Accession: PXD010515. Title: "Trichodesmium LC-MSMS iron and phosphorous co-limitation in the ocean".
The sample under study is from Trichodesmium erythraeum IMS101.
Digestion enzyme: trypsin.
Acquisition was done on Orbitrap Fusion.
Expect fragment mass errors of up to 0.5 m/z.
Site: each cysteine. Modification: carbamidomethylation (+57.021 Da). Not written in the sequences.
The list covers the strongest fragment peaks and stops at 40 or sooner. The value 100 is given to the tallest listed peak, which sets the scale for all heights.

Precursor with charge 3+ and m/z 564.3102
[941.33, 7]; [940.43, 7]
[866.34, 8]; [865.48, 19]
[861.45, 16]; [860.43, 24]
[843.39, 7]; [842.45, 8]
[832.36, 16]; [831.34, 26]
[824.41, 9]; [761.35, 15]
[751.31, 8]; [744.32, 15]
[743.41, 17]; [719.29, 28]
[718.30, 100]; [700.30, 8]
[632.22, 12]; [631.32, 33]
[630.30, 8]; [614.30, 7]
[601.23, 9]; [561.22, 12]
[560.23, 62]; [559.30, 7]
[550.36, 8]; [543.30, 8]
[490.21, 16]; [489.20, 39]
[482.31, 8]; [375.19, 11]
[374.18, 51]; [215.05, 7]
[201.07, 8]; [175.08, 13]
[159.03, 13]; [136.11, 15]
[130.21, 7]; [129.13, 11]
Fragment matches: 175.08 is y1 +R, 374.18 is y4 +AAG, 489.20 is y5 +D, 560.23 is y6 +A, 631.32 is y7 +A, 718.30 is y8 +S, 831.34 is y9 +I, 559.30 is b5, 761.35 is b7 +TT, 860.43 is b8 +V, 215.05 is y2-NH3, 543.30 is y6-NH3, 700.30 is y8-H2O, 743.41 is b7-H2O, 842.45 is b8-H2O, 375.19 is y4 13C, 490.21 is y5 13C, 561.22 is y6 13C, 632.22 is y7 13C, 719.29 is y8 13C, 832.36 is y9 13C, 861.45 is b8 13C
Proposed sequence: MKSVITTVISAADAAGR
Chance of being right: 99%
PTMs: none
Elemental formula: C71H127N21O24S
Calculated mass: 1689.9084 Da
Error: +0.2 ppm
Share of listed intensity explained: 75%
Cleavages seen: 9 of 16
Organism: Trichodesmium erythraeum